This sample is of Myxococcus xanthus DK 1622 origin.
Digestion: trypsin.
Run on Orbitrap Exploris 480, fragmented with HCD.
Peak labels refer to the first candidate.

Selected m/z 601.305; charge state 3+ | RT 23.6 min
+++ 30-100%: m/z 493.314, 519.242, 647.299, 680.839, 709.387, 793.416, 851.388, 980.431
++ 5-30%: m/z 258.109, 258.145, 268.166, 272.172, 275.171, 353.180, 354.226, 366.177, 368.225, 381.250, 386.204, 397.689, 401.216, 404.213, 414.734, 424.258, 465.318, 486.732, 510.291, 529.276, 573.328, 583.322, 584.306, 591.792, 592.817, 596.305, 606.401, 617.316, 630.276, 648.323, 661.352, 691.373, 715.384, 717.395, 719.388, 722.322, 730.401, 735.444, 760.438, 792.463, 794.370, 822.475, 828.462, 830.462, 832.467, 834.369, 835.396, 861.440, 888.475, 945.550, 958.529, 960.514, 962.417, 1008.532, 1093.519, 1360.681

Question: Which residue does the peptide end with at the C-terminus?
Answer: Lysine, K.

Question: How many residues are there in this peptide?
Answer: Peptide length = 16 residues.

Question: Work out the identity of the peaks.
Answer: 275.17 = y2, 404.21 = y3, 519.24 = y4, 647.30 = y5, 794.37 = y6, 397.69 = y6²⁺, 851.39 = y7, 980.43 = y8, 1093.52 = y9, 1360.68 = y12, 680.84 = y12²⁺, 793.42 = y14²⁺, 529.28 = y14³⁺, 596.31 = b6, 709.39 = b7, 822.48 = b8, 1008.53 = b10, 258.15 = y2-NH3, 386.20 = y3-H2O, 630.28 = y5-NH3, 834.37 = y7-NH3, 962.42 = y8-H2O, 691.37 = b7-H2O, 258.11 = internal EQ, 268.17 = internal PGI, 381.25 = internal PGIL, 424.26 = internal TPKP, 493.31 = internal PKPGI, 510.29 = internal PGILE, 606.40 = internal PKPGIL

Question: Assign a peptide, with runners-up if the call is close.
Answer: DTPKPGILEGFQDEQK (near certain, 99%)